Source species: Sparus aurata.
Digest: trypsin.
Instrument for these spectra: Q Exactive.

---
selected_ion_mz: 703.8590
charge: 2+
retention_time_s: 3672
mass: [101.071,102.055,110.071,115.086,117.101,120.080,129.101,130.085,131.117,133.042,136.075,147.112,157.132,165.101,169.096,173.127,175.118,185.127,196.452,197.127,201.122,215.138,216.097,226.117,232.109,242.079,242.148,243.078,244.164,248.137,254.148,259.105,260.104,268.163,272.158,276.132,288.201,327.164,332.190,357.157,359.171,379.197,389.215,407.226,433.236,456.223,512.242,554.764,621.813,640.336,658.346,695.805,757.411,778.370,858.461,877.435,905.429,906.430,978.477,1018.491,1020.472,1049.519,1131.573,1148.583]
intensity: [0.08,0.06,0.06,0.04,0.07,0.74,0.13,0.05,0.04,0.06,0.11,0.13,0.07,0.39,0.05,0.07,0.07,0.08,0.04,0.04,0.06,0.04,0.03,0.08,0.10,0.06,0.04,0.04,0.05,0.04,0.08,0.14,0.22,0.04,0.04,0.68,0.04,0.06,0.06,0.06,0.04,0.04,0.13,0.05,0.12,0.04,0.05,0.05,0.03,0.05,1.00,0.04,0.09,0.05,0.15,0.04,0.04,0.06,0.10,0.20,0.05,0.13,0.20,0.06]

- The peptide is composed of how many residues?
  Peptide length = 12 residues.

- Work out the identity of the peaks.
  y6 = 658.346 | imm F = 120.080 | b2 = 276.132 | y9 = 1018.491 | y10 = 1131.573 | y8 = 858.461 | b2-NH3 = 259.105 | y1 = 147.112 | b3 = 389.215 | y1-H2O = 129.101 | y4 = 433.236 | y7 = 757.411 | imm Q = 101.071 | int PQ = 226.117 | int TV-CO = 173.127 | int TV = 201.122 | int PQT = 327.164 | imm C(cam) = 133.042 | y3 = 332.190 | int PQTGQ = 512.242 | y1-NH3 = 130.085 | y6-H2O = 640.336 | a2 = 248.137 | int VP = 197.127 | int QL = 242.148

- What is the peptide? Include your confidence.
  {"FQLC(+57.02)TVPQTGQK": "confident"}
Likely also present: VC(+57.02)VATVENGVMTK/2 at m/z 704.35, with b2 = 260.104 | b3 = 359.171 | y3 = 379.197 | y7 = 778.370 | y8 = 877.435 | y9 = 978.477 | y10 = 1049.519 | y11 = 1148.583